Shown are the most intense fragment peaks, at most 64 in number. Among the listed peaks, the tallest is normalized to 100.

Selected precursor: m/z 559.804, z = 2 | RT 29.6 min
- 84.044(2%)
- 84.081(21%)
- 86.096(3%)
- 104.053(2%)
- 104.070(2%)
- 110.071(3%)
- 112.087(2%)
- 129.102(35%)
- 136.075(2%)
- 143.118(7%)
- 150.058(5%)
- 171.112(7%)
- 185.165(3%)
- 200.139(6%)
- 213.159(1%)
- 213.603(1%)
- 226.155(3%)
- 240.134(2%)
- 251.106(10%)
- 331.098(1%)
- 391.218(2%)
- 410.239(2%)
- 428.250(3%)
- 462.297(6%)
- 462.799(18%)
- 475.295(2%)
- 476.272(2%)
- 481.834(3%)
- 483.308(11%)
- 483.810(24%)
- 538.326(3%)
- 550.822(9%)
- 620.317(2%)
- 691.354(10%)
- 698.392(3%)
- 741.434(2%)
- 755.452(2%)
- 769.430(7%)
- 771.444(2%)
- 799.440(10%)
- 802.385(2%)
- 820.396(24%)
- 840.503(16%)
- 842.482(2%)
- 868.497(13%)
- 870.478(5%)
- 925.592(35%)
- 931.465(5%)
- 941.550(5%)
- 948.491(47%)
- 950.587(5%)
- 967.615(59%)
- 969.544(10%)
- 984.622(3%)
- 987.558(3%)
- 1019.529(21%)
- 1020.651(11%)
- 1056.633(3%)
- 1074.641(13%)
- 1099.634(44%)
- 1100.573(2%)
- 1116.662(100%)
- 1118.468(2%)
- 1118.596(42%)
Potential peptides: {"VAKEARNVTM": "very strong"}
Mods: none
Monoisotopic mass: 1117.5914 Da
Matched intensity: 37%
Bond coverage: 8 of 9
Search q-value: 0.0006
Protein: Signal recognition particle 9 kDa protein (SRP9, P49458)
Residues: 74-83
Protein's organism: Homo sapiens
Measured neutral mass: 1117.593 Da
Residues the ladder does not order: R6-N7
Interpreted peaks:
| m/z | ion |
|---|---|
| 150.06 | y1+ |
| 251.11 | y2+ |
| 620.32 | y5+ |
| 691.35 | y6+ |
| 820.40 | y7+ |
| 948.49 | y8+ |
| 1019.53 | y9+ |
| 171.11 | b2+ |
| 428.25 | b4+ |
| 769.43 | b7+ |
| 868.50 | b8+ |
| 969.54 | b9+ |
| 802.39 | y7-H2O+ |
| 931.47 | y8-NH3+ |
| 410.24 | b4-H2O+ |
| 476.27 | b9-H2O++ |
| 143.12 | a2+ |
| 741.43 | a7+ |
| 840.50 | a8+ |
| 941.55 | a9+ |
| 1118.60 | prec+ |
| 84.04 | immonium E-H2O |
| 84.08 | immonium K-NH3 |
| 104.05 | immonium M |
| 112.09 | immonium R-NH3 |

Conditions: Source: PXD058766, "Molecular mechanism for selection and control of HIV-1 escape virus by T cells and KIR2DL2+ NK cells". The study covers Homo sapiens and Human immunodeficiency virus 1. Recorded for this sample: strain: CD4.221-C*12:02; material: B lymphoblastoid cells; treatment: HIV-1 NL4-3 infection; genotype: virus wild type; time: 3 days post infection; extract: HLA class I peptides (W6/32 immunoprecipitation); fraction: odd fraction pool. Which protease was used? None; the peptides were measured undigested. Mass spectrometer used: Q Exactive HF.